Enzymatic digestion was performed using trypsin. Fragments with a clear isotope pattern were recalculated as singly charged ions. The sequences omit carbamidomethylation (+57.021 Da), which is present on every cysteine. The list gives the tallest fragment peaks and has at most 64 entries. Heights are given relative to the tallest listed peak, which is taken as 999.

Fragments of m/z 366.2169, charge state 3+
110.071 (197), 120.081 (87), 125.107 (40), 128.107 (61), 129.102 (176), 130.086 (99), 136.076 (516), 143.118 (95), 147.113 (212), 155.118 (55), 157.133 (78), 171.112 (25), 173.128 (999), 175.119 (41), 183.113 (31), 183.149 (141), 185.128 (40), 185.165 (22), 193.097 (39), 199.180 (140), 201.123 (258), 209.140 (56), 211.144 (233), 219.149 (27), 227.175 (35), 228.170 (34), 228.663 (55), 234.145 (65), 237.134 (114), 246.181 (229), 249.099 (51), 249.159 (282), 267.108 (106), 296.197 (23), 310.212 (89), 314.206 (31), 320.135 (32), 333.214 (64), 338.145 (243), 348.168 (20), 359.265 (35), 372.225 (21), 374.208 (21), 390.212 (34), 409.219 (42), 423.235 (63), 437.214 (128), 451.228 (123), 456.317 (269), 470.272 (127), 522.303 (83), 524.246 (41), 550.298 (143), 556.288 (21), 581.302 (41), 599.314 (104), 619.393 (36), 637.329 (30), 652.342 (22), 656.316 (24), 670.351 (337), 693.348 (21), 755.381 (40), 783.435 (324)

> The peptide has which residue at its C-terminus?
Lysine, written K.

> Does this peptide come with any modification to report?
No, nothing to report.

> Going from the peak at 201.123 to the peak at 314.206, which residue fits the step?
The separation is 113.083, consistent with leucine or isoleucine (L/I) at residue mass 113.084.

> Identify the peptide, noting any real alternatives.
LSILAEHVSK 0.99

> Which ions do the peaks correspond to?
147.11 -> y1 | 234.15 -> y2 | 333.21 -> y3 | 470.27 -> y4 | 599.31 -> y5 | 670.35 -> y6 | 783.44 -> y7 | 201.12 -> b2 | 314.21 -> b3 | 129.10 -> y1-H2O | 130.09 -> y1-NH3 | 581.30 -> y5-H2O | 652.34 -> y6-H2O | 183.11 -> b2-H2O | 296.20 -> b3-H2O | 173.13 -> a2 | 157.13 -> internal LA-CO | 185.13 -> internal LA | 199.18 -> internal IL-CO | 209.14 -> internal HV-CO | 227.18 -> internal IL | 237.13 -> internal HV | 249.10 -> internal EH-H2O | 267.11 -> internal EH | 320.14 -> internal AEH-H2O | 338.15 -> internal AEH | 437.21 -> internal AEHV | 451.23 -> internal LAEH | 110.07 -> H immonium

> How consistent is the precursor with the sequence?
Since the calculated m/z is 366.2169, the error works out to +0.1 ppm.